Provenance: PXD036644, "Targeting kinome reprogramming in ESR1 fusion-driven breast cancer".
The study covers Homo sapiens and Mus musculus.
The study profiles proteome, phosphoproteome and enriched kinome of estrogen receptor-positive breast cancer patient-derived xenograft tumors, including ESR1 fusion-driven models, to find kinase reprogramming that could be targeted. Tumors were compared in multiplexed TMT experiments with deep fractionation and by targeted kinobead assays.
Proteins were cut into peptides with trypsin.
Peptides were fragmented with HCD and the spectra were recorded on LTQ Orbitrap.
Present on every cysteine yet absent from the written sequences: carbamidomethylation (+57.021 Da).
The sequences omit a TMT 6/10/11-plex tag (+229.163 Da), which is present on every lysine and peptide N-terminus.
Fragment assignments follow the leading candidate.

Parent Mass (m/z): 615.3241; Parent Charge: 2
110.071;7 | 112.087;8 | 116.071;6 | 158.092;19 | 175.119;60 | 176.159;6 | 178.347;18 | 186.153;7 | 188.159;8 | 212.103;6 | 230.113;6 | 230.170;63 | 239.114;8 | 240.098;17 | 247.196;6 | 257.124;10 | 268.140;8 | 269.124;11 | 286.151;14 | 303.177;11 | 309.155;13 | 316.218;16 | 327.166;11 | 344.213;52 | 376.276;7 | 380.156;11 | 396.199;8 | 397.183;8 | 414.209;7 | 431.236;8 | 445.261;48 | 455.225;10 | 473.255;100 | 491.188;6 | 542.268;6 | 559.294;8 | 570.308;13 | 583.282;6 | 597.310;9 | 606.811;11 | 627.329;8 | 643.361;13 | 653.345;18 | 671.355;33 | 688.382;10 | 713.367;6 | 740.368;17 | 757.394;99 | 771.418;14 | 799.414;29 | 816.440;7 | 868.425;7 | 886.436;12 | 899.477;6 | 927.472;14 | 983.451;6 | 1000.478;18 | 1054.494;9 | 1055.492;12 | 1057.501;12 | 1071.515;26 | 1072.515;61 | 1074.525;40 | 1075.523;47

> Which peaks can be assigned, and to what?
175.119	y1 +R
303.177	y2 +Q
431.236	y3 +Q
559.294	y4 +Q
757.394	y6 +PT
886.436	y7 +E
344.213	b1 +N
473.255	b2 +E
570.308	b3 +P
671.355	b4 +T
799.414	b5 +Q
927.472	b6 +Q
158.092	y1-NH3
286.151	y2-NH3
414.209	y3-NH3
542.268	y4-NH3
740.368	y6-NH3
868.425	y7-H2O
653.345	b4-H2O
316.218	a1
445.261	a2
643.361	a4
771.418	a5
899.477	a6
606.811	p-NH3++
212.103	TQ-H2O internal
230.113	TQ internal
257.124	QQ internal
309.155	PTQ-H2O internal
327.166	PTQ internal
455.225	PTQQ internal
583.282	PTQQQ internal
112.087	imm(R-NH3)
230.170	cleaved tag

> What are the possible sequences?
NEPTQQQR
Posterior probability: 0.99

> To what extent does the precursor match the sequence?
m/z calculated: 615.3254. Resulting error: -2.2 ppm.

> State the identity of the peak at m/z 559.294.
m/z 559.294 is labelled y4, which refers to the last 4 residues (QQQR), charge 1+.

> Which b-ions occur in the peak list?
b1, b2, b3, b4, b5 and b6.